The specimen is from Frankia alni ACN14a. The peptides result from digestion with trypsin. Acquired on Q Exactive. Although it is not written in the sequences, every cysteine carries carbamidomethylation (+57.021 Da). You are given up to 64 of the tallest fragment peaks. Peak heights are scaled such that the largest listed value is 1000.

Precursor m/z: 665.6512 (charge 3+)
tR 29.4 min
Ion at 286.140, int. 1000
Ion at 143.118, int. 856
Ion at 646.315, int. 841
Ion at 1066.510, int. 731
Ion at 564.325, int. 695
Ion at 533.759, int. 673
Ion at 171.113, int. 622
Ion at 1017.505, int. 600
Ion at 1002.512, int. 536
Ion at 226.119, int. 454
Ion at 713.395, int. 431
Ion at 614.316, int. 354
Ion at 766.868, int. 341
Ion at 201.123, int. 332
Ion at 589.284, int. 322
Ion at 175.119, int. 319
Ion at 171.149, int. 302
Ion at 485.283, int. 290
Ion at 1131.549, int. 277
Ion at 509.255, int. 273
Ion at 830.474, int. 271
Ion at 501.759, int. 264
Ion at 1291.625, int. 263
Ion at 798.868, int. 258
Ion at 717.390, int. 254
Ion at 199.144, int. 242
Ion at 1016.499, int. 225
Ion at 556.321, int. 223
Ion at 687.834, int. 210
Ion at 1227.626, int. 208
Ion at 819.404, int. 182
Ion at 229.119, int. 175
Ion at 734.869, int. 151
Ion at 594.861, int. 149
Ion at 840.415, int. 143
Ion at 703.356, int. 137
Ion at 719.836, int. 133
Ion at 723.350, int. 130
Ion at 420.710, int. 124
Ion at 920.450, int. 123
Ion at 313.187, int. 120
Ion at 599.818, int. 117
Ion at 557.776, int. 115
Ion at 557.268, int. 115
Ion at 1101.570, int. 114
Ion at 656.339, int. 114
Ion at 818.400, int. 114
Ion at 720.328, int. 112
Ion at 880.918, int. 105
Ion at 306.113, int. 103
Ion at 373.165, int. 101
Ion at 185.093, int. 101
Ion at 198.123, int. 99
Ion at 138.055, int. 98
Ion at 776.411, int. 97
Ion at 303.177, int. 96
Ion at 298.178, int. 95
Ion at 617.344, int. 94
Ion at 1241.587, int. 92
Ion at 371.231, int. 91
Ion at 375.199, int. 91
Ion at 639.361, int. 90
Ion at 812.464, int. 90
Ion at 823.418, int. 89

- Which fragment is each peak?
  175.119 (y1), 485.283 (y5), 556.321 (y6), 703.356 (y7), 840.415 (y8), 420.710 (y8++), 1066.510 (y10), 533.759 (y10++), 1291.625 (y12), 646.315 (y12++), 719.836 (y13++), 798.868 (y15++), 171.113 (b2), 286.140 (b3), 639.361 (y7-CH4SO), 1002.512 (y10-CH4SO), 501.759 (y10-CH4SO++), 1227.626 (y12-CH4SO), 614.316 (y12-CH4SO++), 687.834 (y13-CH4SO++), 766.868 (y15-CH4SO++), 143.118 (a2), 198.123 (int(PQ-CO)), 201.123 (int(LS)), 226.119 (int(PQ)), 229.119 (int(LD)), 306.113 (int(SAM[Oxidation]))

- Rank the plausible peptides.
  GLDLSAM[Oxidation]PQPEHM[Oxidation]APAAAR - secure

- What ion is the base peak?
  At m/z 286.140: b3, corresponding to the first 3 residues (GLD), charge 1+.

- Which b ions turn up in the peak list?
  b2 and b3.

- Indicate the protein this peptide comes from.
  Oxidoreductase (FRAAL5341, Q0REX8), residues 229 to 247.